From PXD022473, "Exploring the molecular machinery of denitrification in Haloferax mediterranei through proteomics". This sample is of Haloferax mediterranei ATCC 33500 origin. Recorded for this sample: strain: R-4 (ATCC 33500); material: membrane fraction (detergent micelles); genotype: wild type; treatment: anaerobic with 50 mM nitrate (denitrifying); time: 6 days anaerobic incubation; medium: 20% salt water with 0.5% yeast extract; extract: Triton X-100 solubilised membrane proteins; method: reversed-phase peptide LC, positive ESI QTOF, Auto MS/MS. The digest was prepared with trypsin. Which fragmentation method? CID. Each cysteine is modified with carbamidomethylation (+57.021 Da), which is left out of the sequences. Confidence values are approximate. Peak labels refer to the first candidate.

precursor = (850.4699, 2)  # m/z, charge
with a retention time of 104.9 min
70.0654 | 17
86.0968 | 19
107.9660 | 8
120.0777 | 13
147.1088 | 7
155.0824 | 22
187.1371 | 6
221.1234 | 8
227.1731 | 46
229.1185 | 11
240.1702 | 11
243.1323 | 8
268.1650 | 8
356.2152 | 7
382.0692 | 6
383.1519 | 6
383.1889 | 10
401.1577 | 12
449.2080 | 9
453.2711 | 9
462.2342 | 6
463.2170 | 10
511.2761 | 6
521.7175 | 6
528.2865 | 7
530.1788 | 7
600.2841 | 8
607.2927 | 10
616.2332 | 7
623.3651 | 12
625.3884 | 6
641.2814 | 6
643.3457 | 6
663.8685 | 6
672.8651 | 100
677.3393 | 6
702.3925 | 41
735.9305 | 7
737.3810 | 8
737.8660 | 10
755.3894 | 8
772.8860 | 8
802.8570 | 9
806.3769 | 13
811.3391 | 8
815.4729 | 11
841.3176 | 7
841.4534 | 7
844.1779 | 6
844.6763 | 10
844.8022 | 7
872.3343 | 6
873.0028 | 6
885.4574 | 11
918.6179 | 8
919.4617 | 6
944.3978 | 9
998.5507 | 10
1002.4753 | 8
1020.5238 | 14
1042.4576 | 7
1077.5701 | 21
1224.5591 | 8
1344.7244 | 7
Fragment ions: 70.0654 (P immonium) | 86.0968 (L/I immonium) | 120.0777 (F immonium) | 155.0824 (int(PG)) | 227.1731 (b2) | 229.1185 (int(IN(+0.98))) | 243.1323 (int(LE)) | 268.1650 (int(PGI)) | 356.2152 (b3) | 383.1889 (int(PGIN(+0.98))) | 453.2711 (b4) | 623.3651 (b6) | 643.3457 (int(PGIN(+0.98)FI)) | 663.8685 (y12-H2O++) | 672.8651 (y12++) | 702.3925 (y6) | 737.3810 (y13++) | 815.4729 (y7) | 841.4534 (prec-H2O++) | 885.4574 (b8) | 998.5507 (b9) | 1077.5701 (y9) | 1344.7244 (y12)
Candidate: LLEPGIN(+0.98)FIPPFVSR
Reliability: uncertain
Precursor neutral mass: 1698.925 Da